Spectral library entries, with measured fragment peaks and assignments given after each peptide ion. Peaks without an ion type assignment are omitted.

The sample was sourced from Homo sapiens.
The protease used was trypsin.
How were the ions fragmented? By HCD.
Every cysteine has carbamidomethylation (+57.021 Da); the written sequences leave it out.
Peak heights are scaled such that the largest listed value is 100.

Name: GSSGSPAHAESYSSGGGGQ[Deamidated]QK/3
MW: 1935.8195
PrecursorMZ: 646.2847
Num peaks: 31
110.072 9 imm H
117.067 17 a2
129.103 8 y1-H2O
136.076 81 imm Y
145.062 46 b2
147.077 9 internal SS-CO
175.072 11 internal SS
214.083 33 b3-H2O
258.145 8 y2-NH3
275.172 14 y2
360.171 13 y8²⁺
394.673 7 y9-H2O²⁺
461.235 12 y4
485.212 9 y10²⁺
528.725 26 y11²⁺
575.282 55 y6
632.302 98 y7
697.312 48 y14²⁺
701.319 9 y8-H2O
719.331 93 y8
772.843 10 y16-NH3²⁺
781.355 78 y16²⁺
806.363 90 y9
824.866 50 y17²⁺
844.877 14 y18-NH3²⁺
853.370 56 y18²⁺
887.891 33 y19-H2O²⁺
896.897 100 y19²⁺
951.401 12 y10-H2O
969.427 46 y10
1256.544 13 y13
Conf.: 90%
Could also be: GSSGSPAHAESYSSGGGGQQ[Deamidated]K, probability 10%

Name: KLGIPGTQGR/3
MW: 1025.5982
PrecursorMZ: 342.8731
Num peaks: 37
112.087 3 imm R-NH3
141.102 3 b3-H2O²⁺
143.118 13 internal LG-CO
155.082 5 internal PG
158.092 10 y1-NH3
171.113 5 internal LG
172.089 3 y3-NH3²⁺
175.119 13 y1
212.103 4 internal TQ-H2O
214.191 4 a2
215.114 4 y2-NH3
222.122 4 y4-H2O²⁺
224.176 4 b2-H2O
225.160 7 b2-NH3
230.113 2 internal TQ
232.141 29 y2
242.186 3 b2
250.633 6 y5-H2O²⁺
282.181 9 b3-NH3
299.159 100 y6-H2O²⁺
299.207 8 b3
308.164 15 y6²⁺
336.870 5 precursor-H2O³⁺
360.199 37 y3
384.297 22 a4
394.281 3 b4-H2O
395.266 10 b4-NH3
412.292 42 b4
443.237 6 y4-H2O
461.246 20 y4
500.258 64 y5-H2O
518.269 45 y5
538.371 4 a6
566.366 10 b6
597.311 78 y6-H2O
615.323 7 y6
767.415 5 y8-H2O
Conf.: 99%

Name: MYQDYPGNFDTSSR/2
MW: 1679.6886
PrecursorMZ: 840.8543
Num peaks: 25
136.076 9 imm Y
244.093 10 internal QD
262.153 1 y2
267.117 24 a2
279.098 3 internal DY
292.130 5 internal YQ
295.112 8 b2
407.157 18 internal YQD
423.173 5 b3
450.230 13 y4
490.729 2 y9²⁺
538.200 12 b4
565.259 2 y5
572.258 5 y10²⁺
684.793 6 y12-H2O²⁺
712.331 3 y6
826.367 2 y7
883.397 11 y8
962.425 2 y9-H2O
963.426 3 y9-NH3
980.445 100 y9
1143.508 14 y10
1258.537 12 y11
1369.582 2 y12-NH3
1386.597 4 y12
Conf.: 99%